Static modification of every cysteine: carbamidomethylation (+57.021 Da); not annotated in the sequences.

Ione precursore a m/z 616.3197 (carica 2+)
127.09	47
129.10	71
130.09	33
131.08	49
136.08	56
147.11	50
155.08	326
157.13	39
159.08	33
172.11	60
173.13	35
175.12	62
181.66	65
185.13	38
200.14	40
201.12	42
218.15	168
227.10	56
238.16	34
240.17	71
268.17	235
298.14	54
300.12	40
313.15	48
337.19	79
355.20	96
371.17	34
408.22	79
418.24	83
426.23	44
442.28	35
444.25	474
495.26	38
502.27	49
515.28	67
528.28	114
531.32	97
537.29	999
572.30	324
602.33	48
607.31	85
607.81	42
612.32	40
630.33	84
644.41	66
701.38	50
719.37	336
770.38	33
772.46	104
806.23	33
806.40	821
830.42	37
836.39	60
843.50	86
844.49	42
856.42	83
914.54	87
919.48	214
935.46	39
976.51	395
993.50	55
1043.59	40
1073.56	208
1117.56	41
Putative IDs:
#1 GTPGLSFGAPEAK - very high, 99%
Precursor mass error: +0.3 ppm
Backbone bonds with an ion: 10 of 12
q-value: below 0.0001
Source protein: Probable acyl-CoA dehydrogenase FadE9 (fadE9, I6Y4R2)
Location: 190-202
Protein's organism: Mycobacterium tuberculosis
Precursor neutral mass: 1230.625 Da
Interpreted peaks:
int. PG-CO 127.09
y1-H2O 129.10
y1-NH3 130.09
a2 131.08
y1 147.11
int. PG 155.08
b2 159.08
y2-H2O 200.14
y2-NH3 201.12
y2 218.15
int. PE 227.10
int. PGL 268.17
int. APE 298.14
b4 313.15
int. PGLS 355.20
b5-H2O 408.22
b5 426.23
y4 444.25
b6-H2O 495.26
int. PGLSF 502.27
y5 515.28
y11-H2O^2+ 528.28
y11^2+ 537.29
y6 572.30
p-H2O^2+ 607.31
p-NH3^2+ 607.81
y7 719.37
b9-H2O 770.38
y8 806.40
y9 919.48
y10 976.51
y11 1073.56
Apparently also in the isolation window: TSEAAQILGVSR (2+), giving y1 175.12, y4 418.24, y5 531.32, y6 644.41, y7 772.46, y8 843.50, y9 914.54, y10 1043.59

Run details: The analysed material came from Mycobacterium tuberculosis H37Rv. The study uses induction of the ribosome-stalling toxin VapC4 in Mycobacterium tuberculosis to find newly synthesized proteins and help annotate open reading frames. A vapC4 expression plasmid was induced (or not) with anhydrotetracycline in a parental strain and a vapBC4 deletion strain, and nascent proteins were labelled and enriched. Protease for the digest: trypsin. Instrument of acquisition: Orbitrap Eclipse.